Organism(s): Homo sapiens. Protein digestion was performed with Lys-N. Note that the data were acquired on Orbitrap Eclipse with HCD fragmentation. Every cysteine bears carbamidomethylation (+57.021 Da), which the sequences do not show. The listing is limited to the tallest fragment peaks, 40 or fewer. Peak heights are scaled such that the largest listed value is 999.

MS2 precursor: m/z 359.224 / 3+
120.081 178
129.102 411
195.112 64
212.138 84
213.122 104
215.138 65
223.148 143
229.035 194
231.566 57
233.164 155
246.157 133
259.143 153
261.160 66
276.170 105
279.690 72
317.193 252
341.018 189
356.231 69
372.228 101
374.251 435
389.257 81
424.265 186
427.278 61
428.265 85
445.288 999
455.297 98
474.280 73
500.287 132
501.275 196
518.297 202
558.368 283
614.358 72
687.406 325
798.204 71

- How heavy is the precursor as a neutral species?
  The neutral mass is 1074.650 Da, from (m/z − 1.00728) × 3.

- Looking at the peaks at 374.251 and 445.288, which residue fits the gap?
  The difference is 71.037, which corresponds to alanine (A), residue mass 71.037.

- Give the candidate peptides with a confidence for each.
  1) KFIEIAARK [confident, 99%]

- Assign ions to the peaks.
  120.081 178 F immonium
129.102 411 y1-H2O
195.112 64 unknown
212.138 84 unknown
213.122 104 unknown
215.138 65 unknown
223.148 143 y4 2+
229.035 194 unknown
231.566 57 unknown
233.164 155 internal FI-CO
246.157 133 unknown
259.143 153 b2-NH3
261.160 66 internal FI
276.170 105 b2
279.690 72 y5 2+
317.193 252 unknown
341.018 189 unknown
356.231 69 unknown
372.228 101 b3-NH3
374.251 435 y3
389.257 81 b3
424.265 186 unknown
427.278 61 y4-H2O
428.265 85 y4-NH3
445.288 999 y4
455.297 98 unknown
474.280 73 unknown
500.287 132 b4-H2O
501.275 196 b4-NH3
518.297 202 b4
558.368 283 y5
614.358 72 b5-NH3
687.406 325 unknown
798.204 71 unknown

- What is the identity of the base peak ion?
  The peak at m/z 445.288 is y4: the last 4 residues (AARK), charge 1+.